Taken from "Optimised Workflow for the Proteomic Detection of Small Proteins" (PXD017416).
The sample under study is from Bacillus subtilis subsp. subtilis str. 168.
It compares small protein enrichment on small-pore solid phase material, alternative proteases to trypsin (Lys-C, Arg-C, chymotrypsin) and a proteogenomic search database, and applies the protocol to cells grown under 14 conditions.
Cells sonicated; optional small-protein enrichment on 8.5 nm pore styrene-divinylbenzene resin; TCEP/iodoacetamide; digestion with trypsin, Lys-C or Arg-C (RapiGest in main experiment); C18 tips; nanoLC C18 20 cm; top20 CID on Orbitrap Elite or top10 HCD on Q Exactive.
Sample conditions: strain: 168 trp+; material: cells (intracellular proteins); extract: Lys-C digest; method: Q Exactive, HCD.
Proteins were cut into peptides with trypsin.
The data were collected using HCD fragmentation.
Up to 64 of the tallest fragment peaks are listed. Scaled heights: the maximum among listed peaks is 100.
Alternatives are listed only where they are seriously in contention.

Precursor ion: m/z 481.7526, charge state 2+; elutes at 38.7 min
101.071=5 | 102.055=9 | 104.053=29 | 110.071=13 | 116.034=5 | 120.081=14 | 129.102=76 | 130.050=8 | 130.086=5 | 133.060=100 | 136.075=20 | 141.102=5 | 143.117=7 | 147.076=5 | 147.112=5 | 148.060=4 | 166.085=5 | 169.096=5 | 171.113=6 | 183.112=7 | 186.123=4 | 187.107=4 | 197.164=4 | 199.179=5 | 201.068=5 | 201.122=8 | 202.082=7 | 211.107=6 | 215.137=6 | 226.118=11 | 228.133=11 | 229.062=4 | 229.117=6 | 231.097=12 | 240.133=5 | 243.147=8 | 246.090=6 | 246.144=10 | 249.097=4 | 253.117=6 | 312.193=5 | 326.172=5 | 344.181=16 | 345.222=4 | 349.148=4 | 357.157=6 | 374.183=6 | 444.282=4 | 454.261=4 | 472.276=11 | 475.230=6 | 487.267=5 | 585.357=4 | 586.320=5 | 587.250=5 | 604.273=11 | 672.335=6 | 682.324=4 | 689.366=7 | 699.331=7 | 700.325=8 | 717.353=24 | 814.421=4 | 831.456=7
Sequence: MNKTELIN
P(correct): 0.99
Could also be: nothing close
Elemental formula: C40H71N11O14S
Theoretical neutral mass: 961.4903 Da
Precursor error: +0.4 ppm
Explained intensity: 47%
Backbone bonds with an ion: 7 of 7
Termini: one end was not made by the enzyme
Order not fixed by the main ion series: none
Fragment assignments:
| m/z | ion |
|---|---|
| 133.060 | y1 |
| 246.144 | y2 |
| 831.456 | y7 |
| 246.090 | b2 |
| 374.183 | b3 |
| 475.230 | b4 |
| 604.273 | b5 |
| 717.353 | b6 |
| 116.034 | y1-NH3 |
| 228.133 | y2-H2O |
| 229.117 | y2-NH3 |
| 814.421 | y7-NH3 |
| 229.062 | b2-NH3 |
| 357.157 | b3-NH3 |
| 587.250 | b5-NH3 |
| 700.325 | b6-NH3 |
| 689.366 | a6 |
| 326.172 | TEL-H2O internal |
| 344.181 | TEL internal |
| 472.276 | KTEL internal |
| 102.055 | imm E |
| 104.053 | imm M |